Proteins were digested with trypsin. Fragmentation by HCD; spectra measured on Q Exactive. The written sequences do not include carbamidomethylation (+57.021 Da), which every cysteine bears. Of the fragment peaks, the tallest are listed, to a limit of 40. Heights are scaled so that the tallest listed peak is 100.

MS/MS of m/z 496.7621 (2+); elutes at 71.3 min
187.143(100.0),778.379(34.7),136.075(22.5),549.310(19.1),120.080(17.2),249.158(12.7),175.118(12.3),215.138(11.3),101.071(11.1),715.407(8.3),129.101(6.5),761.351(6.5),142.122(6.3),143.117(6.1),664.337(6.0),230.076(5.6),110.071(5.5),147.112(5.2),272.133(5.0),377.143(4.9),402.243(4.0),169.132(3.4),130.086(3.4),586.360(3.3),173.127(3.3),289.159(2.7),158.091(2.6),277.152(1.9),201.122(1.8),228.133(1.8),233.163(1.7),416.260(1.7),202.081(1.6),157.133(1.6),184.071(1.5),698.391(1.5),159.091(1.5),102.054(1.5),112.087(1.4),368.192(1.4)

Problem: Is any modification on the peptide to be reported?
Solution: No.

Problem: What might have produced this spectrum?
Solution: TINDFLNR
Confidence in the match: almost certain

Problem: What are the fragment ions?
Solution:
112.087: immonium R-NH3
120.080: immonium F
158.091: y1-NH3
175.118: y1
187.143: a2
202.081: internal ND-CO
215.138: b2
228.133: internal IN
230.076: internal ND
272.133: y2-NH3
289.159: y2
377.143: internal NDF
402.243: y3
549.310: y4
664.337: y5
761.351: y6-NH3
778.379: y6

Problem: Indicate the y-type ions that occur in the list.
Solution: y1, y2, y3, y4, y5 and y6.